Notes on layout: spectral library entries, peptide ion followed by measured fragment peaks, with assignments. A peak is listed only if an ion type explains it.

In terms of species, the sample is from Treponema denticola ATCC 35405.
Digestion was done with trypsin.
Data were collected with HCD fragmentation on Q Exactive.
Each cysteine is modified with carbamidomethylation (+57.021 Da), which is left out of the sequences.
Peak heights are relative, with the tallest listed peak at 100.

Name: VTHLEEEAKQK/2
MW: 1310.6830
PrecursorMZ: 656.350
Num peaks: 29
129.102 100 y1-H2O
130.086 23 y1-NH3
147.113 21 y1
173.128 5 a2
200.140 11 internal-AK
201.123 4 b2
223.156 17 internal-HL-CO
239.114 21 internal-TH
251.150 28 internal-HL
257.161 15 y2-H2O
258.145 29 y2-NH3
275.172 11 y2
320.172 17 b3-H2O
338.182 40 b3
352.197 6 internal-THL
372.176 3 internal-LEE
385.255 3 y3-H2O
403.266 10 y3
451.268 6 b4
474.304 6 y4
481.238 3 internal-THLE
556.294 25 y9++
606.816 4 y10++
732.389 6 y6
820.382 4 b7-H2O
838.392 7 b7
843.416 4 y7-H2O
861.426 18 y7
974.524 25 y8
Probability: 99%

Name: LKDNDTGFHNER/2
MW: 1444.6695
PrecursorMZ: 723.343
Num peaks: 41
129.113 4 imm. R
158.092 9 y1-NH3
175.119 63 y1
225.160 4 b2-NH3
230.077 11 internal-DN
242.186 20 b2
244.129 12 internal-KD
252.110 10 internal-HN
285.136 4 internal-FH
304.162 13 y2
339.203 3 b3-H2O
345.106 4 internal-DND
357.214 14 b3
401.179 9 y3-NH3
418.205 32 y3
430.704 5 y7++
473.199 8 internal-KDND
537.259 15 y4-H2O
538.238 9 y4-NH3
545.240 5 y9++
555.264 45 y4
586.285 9 b5
602.752 11 y10++
657.791 6 y11-H2O++
658.289 13 y11-NH3++
666.801 24 y11++
702.332 19 y5
714.331 4 parent-H2O++
742.324 4 y6-NH3
759.351 62 y6
842.392 4 y7-H2O
843.380 10 y7-NH3
860.400 100 y7
958.403 5 y8-NH3
975.430 27 y8
1071.459 4 y9-H2O
1072.452 11 y9-NH3
1089.476 58 y9
1186.488 5 y10-H2O
1187.480 24 y10-NH3
1204.499 98 y10
Probability: 99%